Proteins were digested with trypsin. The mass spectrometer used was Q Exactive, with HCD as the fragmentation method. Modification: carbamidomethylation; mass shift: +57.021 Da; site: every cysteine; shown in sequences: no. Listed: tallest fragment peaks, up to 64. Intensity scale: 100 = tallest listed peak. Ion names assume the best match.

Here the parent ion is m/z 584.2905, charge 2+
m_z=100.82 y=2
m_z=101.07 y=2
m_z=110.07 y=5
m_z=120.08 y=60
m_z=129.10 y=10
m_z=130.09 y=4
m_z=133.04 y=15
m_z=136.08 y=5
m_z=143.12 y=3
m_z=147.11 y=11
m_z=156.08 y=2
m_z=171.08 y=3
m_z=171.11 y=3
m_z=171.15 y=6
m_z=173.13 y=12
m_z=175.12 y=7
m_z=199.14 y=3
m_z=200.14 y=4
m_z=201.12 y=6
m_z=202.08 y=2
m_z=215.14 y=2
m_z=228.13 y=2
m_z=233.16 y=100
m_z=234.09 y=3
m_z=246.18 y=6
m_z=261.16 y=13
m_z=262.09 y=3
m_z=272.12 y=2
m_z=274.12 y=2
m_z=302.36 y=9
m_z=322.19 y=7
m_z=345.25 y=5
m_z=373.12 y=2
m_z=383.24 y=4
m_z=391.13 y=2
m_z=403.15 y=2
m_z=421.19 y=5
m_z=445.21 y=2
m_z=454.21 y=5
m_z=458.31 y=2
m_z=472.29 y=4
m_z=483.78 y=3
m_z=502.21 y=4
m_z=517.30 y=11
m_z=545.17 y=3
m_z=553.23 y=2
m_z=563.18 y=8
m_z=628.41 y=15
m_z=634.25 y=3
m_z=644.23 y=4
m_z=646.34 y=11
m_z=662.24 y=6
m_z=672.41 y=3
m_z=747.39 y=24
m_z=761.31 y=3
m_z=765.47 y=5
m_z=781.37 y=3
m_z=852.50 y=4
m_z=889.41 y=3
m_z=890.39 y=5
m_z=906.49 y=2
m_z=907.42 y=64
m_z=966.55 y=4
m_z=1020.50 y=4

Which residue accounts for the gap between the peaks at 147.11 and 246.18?
The peaks are 99.07 apart, matching valine (V) with residue mass 99.07.

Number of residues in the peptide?
10 amino acid residues.

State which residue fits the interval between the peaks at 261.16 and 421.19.
The distance between the peaks is 160.03, which fits the residue mass of cysteine (C) with carbamidomethylation, 160.03.

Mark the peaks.
147.11 [y1 +K], 246.18 [y2 +V], 345.25 [y3 +V], 517.30 [y5 +GD], 646.34 [y6 +E], 747.39 [y7 +T], 907.42 [y8 +C], 454.21 [y8 2+], 1020.50 [y9 +I], 261.16 [b2 +FI], 421.19 [b3 +C], 129.10 [y1-H2O], 130.09 [y1-NH3], 889.41 [y8-H2O], 890.39 [y8-NH3], 445.21 [y8-H2O 2+], 233.16 [a2], 171.15 [VV-CO internal], 199.14 [VV internal], 234.09 [CT-CO internal], 262.09 [CT internal], 272.12 [GDV internal], 274.12 [IC internal], 373.12 [CTE-H2O internal], 391.13 [CTE internal], 403.15 [TEGD internal], 120.08 [imm(F)], 133.04 [imm(C(cam))]

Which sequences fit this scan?
FICTEGDVVK, probability 99%

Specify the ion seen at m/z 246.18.
The peak at m/z 246.18 is y2: the last 2 residues (VK), charge 1+.